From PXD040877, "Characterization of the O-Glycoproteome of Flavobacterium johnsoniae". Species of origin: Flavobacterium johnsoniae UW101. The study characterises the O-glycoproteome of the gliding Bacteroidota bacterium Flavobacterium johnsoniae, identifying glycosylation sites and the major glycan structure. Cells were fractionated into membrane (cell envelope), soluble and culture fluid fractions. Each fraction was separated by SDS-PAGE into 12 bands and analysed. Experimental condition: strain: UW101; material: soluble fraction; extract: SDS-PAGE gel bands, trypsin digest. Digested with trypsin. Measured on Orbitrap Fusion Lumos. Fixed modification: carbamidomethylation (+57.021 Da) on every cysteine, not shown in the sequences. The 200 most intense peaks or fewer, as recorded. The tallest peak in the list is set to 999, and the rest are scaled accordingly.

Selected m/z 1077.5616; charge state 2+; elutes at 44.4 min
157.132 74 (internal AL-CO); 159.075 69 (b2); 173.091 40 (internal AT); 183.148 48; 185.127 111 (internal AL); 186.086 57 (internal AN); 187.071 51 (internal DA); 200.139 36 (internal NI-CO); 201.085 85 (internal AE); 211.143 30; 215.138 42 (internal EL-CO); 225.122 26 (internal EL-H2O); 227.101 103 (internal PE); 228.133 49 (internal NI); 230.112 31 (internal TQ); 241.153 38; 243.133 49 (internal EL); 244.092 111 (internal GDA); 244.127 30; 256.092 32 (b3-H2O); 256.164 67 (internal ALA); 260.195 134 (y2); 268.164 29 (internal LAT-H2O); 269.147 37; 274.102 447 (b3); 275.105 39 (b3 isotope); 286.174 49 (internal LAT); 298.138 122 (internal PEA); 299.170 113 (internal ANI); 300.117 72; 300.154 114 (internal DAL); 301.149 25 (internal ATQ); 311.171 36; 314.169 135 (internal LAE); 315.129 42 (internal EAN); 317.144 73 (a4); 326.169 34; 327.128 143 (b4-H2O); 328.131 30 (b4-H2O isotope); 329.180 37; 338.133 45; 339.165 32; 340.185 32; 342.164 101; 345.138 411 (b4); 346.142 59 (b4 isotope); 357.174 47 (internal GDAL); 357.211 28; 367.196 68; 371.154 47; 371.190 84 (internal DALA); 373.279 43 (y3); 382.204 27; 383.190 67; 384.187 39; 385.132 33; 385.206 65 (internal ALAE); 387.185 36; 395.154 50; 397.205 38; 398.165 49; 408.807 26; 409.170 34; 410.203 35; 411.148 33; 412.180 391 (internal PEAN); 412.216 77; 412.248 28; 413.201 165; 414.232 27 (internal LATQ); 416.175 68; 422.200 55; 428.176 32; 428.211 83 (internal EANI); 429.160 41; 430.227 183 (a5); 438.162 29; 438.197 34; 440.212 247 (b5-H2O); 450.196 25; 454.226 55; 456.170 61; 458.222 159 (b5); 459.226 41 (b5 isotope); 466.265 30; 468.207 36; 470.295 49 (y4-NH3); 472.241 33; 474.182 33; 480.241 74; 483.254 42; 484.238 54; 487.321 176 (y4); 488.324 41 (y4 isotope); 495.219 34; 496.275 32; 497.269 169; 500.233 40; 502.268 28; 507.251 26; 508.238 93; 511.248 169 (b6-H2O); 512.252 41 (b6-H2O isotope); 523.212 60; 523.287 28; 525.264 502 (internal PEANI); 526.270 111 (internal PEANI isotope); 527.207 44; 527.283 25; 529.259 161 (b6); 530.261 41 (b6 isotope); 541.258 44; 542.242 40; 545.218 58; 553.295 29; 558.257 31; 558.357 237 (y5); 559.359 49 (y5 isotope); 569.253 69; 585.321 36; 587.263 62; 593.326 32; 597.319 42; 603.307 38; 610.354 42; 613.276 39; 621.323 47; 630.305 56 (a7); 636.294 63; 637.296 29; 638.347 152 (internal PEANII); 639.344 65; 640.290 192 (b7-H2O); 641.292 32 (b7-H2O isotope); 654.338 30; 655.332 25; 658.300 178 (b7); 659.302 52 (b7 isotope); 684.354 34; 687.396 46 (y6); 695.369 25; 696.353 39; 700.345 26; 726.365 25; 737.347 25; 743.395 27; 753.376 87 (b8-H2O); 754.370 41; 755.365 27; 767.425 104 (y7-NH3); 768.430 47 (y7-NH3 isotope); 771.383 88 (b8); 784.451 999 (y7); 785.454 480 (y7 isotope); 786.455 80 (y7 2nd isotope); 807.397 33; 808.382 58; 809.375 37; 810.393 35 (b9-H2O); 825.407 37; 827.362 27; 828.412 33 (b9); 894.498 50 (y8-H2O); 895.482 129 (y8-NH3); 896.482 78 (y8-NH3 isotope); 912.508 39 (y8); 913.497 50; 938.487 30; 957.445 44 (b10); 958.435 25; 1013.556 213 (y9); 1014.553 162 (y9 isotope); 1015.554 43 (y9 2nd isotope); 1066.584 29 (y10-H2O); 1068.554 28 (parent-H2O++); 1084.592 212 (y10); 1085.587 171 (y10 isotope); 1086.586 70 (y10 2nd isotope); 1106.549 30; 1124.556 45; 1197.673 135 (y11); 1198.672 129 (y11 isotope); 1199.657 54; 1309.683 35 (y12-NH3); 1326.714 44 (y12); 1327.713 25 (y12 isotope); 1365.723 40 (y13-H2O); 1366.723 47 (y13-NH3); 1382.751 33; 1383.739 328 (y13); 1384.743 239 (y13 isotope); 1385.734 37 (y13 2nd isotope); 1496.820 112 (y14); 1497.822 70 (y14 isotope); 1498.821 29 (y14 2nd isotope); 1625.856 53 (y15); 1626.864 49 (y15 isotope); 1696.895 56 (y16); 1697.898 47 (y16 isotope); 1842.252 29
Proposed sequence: TGDALAELGQ(+0.98)LATQPEANIIK
Match confidence: near certain, 99%
Calculated monoisotopic mass: 2153.1216 Da
Precursor error: -6.0 ppm
Bond coverage: 18 of 20
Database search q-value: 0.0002
Taxon: Flavobacterium johnsoniae
Neutral mass: 2153.109 Da
Residues the ladder does not order: T1-G2, I20-K21